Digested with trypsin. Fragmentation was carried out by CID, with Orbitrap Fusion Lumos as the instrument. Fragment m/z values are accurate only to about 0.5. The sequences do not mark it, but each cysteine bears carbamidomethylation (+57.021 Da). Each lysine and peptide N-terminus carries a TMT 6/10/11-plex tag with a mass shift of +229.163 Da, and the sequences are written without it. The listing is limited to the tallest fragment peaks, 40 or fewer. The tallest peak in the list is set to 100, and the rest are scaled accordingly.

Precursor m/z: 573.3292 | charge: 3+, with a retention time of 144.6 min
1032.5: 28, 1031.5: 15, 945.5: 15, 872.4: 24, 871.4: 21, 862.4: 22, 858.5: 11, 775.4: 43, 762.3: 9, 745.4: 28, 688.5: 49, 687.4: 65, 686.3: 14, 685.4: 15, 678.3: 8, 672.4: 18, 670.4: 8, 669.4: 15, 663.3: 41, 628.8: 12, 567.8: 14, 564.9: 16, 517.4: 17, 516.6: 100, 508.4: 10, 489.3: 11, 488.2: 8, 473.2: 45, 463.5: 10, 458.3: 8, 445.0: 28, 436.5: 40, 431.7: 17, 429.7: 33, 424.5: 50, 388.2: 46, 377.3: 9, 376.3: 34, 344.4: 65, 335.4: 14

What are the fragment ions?
376.3: y1 +K; 489.3: y2 +L; 687.4: y4 +PT; 344.4: y4++; 424.5: y5++ +C; 458.3: b2 +EV; 685.4: b4 +NL; 871.4: b5 +W; 436.5: b5++; 1031.5: b6 +C; 516.6: b6++; 669.4: y4-H2O; 508.4: y6-H2O++; 564.9: b7++ or y7-H2O++; 377.3: y1 isotope

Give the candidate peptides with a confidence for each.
{"EVNLWCPTLK": "almost certain, 99%"}

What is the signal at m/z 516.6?
The peak at m/z 516.6 comes from b6++, that is, the first 6 residues (EVNLWC), charge 2+.

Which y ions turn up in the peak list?
y1, y2, y4 and y5.

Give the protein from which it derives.
SWI/SNF-related matrix-associated actin-dependent regulator of chromatin subfamily A containing DEAD/H box 1 (SMARCAD1, Q9H4L7), residues 563 to 572.